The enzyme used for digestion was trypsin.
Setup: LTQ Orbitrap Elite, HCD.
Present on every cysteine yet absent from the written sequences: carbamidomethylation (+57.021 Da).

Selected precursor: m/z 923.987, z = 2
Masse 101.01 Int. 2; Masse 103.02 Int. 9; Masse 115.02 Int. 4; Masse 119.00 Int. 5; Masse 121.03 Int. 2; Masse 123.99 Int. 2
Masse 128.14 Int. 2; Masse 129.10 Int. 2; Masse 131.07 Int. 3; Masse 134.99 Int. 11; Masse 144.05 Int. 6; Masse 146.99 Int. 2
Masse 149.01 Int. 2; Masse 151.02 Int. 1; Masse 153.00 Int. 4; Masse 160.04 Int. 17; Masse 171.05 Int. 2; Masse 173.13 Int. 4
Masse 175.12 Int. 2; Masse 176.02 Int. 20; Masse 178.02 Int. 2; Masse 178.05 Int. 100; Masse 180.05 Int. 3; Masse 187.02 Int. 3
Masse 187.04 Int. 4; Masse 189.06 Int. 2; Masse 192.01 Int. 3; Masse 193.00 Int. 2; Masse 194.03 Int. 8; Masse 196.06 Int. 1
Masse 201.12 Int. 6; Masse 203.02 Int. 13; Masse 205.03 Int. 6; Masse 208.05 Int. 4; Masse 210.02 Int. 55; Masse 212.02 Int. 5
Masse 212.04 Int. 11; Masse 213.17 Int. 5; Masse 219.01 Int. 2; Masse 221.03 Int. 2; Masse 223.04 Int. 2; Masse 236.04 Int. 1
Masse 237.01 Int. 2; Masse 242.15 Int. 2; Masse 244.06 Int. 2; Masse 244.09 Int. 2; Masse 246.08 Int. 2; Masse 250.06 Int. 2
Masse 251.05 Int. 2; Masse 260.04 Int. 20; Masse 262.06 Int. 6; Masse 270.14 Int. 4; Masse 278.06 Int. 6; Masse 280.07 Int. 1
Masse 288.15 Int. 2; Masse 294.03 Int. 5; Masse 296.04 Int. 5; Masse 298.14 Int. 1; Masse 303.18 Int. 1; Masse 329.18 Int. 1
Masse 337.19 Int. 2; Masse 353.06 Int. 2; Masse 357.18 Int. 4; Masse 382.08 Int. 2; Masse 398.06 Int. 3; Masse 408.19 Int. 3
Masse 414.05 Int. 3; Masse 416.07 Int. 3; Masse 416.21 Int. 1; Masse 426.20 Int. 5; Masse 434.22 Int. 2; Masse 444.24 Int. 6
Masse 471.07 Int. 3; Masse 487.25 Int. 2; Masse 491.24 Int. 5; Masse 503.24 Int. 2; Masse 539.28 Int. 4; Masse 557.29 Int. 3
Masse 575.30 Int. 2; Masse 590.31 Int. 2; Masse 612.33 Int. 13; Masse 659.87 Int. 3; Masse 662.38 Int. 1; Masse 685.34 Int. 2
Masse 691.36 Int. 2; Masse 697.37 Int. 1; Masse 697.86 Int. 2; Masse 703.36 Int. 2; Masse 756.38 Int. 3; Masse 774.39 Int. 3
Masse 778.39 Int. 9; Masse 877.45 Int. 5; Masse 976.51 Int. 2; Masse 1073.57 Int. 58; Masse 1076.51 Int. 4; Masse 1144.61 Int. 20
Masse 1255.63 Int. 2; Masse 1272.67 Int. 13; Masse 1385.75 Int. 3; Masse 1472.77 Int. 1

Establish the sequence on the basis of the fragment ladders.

For precursor m/z 923.987 and charge 2+: neutral mass 1845.959 Da.

y ladder, read from the C-terminal end, beginning with water plus a proton (19.018):
y1 175.12: +156.10 = R
y2 303.18: +128.06 = Q
y3 434.22: +131.04 = M
y4 491.24: +57.02 = G
y5 590.31: +99.07 = V
y6 691.36: +101.05 = T
y7 778.39: +87.03 = S
y8 877.45: +99.06 = V
y9 976.51: +99.06 = V
y10 1073.57: +97.06 = P
y11 1144.61: +71.04 = A
y12 1272.67: +128.06 = Q
y13 1385.75: +113.08 = L/I
y14 1472.77: +87.02 = S
Last y -> MH+ (whole peptide): 374.20 = a gap, not read here

b fragments, read from the N-terminus, starting with one proton (1.007):
b2 201.12: +200.11 = possibly L/I + S, or T + V
b3 288.15: +87.03 = S
b 575.30: +287.15 = possibly M + R
b 703.36: +128.06 = Q
b 774.39: +71.03 = A

The complement of y 1472.77 lies 87.05 from b 288.15: S

Result: {200.11}SSSLQAPVVSTVGMQR, incomplete where a mass is shown. I and L are not distinguished.

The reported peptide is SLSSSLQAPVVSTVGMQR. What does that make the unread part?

200.11 = SL (calculated 200.116)
The whole peptide comes to 1845.962 Da, against 1845.959 measured.

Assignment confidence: 0.99
Identified fragments:
m/z 173.13: a2
m/z 175.12: y1
m/z 201.12: b2
m/z 270.14: b3-H2O
m/z 288.15: b3
m/z 303.18: y2
m/z 329.18: internal SLQ
m/z 357.18: b4-H2O
m/z 416.21: internal SSLQ
m/z 434.22: y3
m/z 491.24: y4
m/z 557.29: b6-H2O
m/z 575.30: b6
m/z 590.31: y5
m/z 685.34: b7-H2O
m/z 691.36: y6
m/z 703.36: b7
m/z 756.38: b8-H2O
m/z 774.39: b8
m/z 778.39: y7
m/z 877.45: y8
m/z 976.51: y9
m/z 1073.57: y10
m/z 1144.61: y11
m/z 1255.63: y12-NH3
m/z 1272.67: y12
m/z 1385.75: y13
m/z 1472.77: y14